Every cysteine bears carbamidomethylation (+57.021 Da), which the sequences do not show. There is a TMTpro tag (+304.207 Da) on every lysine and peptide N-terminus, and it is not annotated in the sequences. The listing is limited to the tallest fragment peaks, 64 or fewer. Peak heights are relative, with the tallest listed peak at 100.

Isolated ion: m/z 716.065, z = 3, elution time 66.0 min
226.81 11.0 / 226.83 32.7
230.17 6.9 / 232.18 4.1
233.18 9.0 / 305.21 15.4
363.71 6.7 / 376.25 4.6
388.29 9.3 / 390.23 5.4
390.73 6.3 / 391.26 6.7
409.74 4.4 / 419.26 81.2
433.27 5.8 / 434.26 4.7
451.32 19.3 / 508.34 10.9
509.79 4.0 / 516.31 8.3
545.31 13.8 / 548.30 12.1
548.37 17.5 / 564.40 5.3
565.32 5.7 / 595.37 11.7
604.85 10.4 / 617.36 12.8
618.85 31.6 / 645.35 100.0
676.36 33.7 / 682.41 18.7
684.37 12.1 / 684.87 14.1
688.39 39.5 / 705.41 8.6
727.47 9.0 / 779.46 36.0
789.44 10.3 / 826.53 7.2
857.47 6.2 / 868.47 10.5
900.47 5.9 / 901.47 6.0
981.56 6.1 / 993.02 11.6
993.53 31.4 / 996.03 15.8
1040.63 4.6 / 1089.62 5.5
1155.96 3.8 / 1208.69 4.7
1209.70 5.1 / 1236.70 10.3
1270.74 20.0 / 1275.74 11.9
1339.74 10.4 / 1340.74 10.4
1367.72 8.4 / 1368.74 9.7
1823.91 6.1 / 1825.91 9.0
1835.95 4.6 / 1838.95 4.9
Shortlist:
1. ELRDTVAFMPSSGK | 0.99
Modified residues: only the fixed ones
Elemental formula: C82[13C]14H158N20[15N]4O28S
Calculated mass: 2145.1749 Da
Intensity explained: 29%
Source protein: DNA polymerase III subunit gamma/tau (dnaX, Q6MH32)
Residues: 122-135
Protein's organism: Bdellovibrio bacteriovorus
Precursor neutral mass: 2145.173 Da
Annotated peaks:
779.46  y5
618.85  b8^2+
451.32  y1
682.41  y4
305.21  tag ion
684.87  b9^2+ iso1
545.31  b7^2+
684.37  b9^2+
595.37  y3
508.34  y2
1340.74  a9 iso1
1339.74  a9
1236.70  b8
1367.72  b9
1089.62  b7
390.23  y5^2+
1209.70  a8 iso1
1208.69  a8
434.26  b1
409.74  b4^2+
509.79  b6^2+
Another precursor seems to contribute: SVDVYLK (2+), giving y2 564.40, b4 705.41, y3 727.47, y4 826.53, b5 868.47, b6 981.56, y6 1040.63

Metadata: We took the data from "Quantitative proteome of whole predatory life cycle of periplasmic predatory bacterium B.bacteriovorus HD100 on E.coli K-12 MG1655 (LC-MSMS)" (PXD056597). Biological source: Bdellovibrio bacteriovorus HD100. The sample: strain: HD100 and K-12 MG1655; material: cell pellet; genotype: wild type; medium: Ca/HEPES buffer. Cleavage enzyme: trypsin. The spectra were recorded on Orbitrap Fusion Lumos.